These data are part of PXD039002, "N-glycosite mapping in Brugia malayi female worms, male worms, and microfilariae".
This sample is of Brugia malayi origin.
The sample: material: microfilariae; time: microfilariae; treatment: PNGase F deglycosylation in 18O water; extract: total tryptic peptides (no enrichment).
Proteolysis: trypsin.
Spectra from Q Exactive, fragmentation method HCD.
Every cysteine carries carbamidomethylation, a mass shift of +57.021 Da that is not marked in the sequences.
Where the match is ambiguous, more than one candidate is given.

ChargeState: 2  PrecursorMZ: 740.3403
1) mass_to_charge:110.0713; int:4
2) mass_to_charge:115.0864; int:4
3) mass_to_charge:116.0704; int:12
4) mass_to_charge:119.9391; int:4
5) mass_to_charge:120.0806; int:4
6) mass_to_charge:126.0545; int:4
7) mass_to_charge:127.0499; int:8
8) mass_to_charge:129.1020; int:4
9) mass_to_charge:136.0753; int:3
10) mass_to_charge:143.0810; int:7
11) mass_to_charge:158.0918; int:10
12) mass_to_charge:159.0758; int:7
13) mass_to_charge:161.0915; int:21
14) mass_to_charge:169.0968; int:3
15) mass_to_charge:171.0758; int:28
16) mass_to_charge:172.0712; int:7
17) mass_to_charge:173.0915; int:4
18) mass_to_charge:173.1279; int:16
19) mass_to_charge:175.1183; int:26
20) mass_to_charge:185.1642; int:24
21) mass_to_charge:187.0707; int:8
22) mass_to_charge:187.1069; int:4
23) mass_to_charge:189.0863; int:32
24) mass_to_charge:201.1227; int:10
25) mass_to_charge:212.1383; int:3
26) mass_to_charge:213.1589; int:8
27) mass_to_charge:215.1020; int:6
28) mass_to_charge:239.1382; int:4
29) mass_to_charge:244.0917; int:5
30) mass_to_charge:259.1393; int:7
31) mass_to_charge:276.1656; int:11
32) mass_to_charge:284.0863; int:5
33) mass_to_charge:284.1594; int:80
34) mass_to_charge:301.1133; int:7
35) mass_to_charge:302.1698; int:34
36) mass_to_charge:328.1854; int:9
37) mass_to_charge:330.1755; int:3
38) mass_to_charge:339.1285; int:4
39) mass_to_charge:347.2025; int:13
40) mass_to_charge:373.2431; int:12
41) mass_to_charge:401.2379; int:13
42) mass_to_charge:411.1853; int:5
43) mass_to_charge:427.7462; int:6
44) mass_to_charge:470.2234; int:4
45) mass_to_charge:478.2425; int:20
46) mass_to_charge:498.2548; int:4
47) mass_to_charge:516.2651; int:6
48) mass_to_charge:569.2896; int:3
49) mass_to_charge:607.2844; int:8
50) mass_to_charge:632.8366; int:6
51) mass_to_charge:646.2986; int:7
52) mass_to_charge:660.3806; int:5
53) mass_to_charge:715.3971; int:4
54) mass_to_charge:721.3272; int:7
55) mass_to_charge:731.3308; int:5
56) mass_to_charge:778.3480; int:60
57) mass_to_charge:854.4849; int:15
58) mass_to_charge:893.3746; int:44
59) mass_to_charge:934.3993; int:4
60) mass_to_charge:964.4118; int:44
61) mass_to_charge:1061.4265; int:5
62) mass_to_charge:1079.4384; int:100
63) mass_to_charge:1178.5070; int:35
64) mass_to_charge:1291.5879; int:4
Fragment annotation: 175.1183 -> y1; 276.1656 -> y2; 347.2025 -> y3; 478.2425 -> y4; 607.2844 -> y5; 721.3272 -> y6; 778.3480 -> y7; 893.3746 -> y8; 964.4118 -> y9; 1079.4384 -> y10; 1178.5070 -> y11; 1291.5879 -> y12; 646.2986 -> y12++; 189.0863 -> b2; 302.1698 -> b3; 401.2379 -> b4; 516.2651 -> b5; 158.0918 -> y1-NH3; 259.1393 -> y2-NH3; 330.1755 -> y3-NH3; 1061.4265 -> y10-H2O; 171.0758 -> b2-H2O; 284.1594 -> b3-H2O; 498.2548 -> b5-H2O; 569.2896 -> b6-H2O; 161.0915 -> a2; 373.2431 -> a4; 731.3308 -> precursor-H2O++; 159.0758 -> internal DA-CO; 172.0712 -> internal GN; 173.0915 -> internal AT; 173.1279 -> internal SL-CO; 185.1642 -> internal LV-CO; 187.0707 -> internal DA; 187.1069 -> internal VD-CO; 201.1227 -> internal SL; 213.1589 -> internal LV; 215.1020 -> internal VD; 244.0917 -> internal NE; 301.1133 -> internal GNE; 328.1854 -> internal LVD
Interpretation: TSLVDADGNEMATR
Chance of being right: 99%
Modifications: none; Formula: C58H98N18O25S; Monoisotopic mass: 1478.6671 Da; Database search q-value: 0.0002; Organism: Brugia malayi